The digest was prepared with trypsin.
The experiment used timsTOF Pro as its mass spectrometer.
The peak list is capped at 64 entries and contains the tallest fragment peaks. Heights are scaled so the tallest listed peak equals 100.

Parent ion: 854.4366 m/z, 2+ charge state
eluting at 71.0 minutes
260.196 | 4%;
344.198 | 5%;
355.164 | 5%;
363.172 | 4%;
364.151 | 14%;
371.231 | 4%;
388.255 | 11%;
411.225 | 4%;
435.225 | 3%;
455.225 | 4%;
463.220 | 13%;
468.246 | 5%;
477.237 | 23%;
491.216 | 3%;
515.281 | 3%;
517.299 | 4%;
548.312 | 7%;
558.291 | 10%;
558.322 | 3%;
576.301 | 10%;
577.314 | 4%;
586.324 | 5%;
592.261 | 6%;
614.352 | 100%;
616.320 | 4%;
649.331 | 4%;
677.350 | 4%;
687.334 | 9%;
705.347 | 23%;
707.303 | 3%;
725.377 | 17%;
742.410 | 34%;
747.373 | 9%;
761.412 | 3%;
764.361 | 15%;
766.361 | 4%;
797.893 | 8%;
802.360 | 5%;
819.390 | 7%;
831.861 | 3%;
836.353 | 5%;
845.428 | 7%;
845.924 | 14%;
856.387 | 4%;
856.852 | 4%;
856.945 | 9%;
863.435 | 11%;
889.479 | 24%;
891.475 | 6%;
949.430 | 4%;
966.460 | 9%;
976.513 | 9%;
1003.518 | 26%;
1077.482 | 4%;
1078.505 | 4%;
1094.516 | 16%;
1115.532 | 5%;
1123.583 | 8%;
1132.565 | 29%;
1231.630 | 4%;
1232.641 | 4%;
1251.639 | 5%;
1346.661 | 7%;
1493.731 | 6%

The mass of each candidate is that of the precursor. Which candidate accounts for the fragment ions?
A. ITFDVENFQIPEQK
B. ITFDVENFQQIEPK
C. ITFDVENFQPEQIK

C, peptide ITFDVENFQPEQIK. The matched b and y ions number 17 for A, 17 for B and 20 for C.

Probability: 99%
Ion assignments: y2 260.196, b3-H2O 344.198, internal-QPE 355.164, internal-TFD 364.151, y3-NH3 371.231, y3 388.255, internal-TFDV 463.220, internal-PEQI 468.246, b4 477.237, internal-FDVE 491.216, y4 517.299, a5 548.312, b5-H2O 558.291, b5 576.301, y5 614.352, y10++ 616.320, a6 677.350, b6-H2O 687.334, b6 705.347, y6-NH3 725.377, y6 742.410, y12++ 747.373, y13++ 797.893, b7-NH3 802.360, b7 819.390, p-H2O++ 845.428, p-NH3++ 845.924, y7 889.479, b8-NH3 949.430, b8 966.460, y8 1003.518, b9-NH3 1077.482, b9 1094.516, y9-NH3 1115.532, y9 1132.565, y10 1231.630, y10 M+1 1232.641, y11 1346.661, y12 1493.731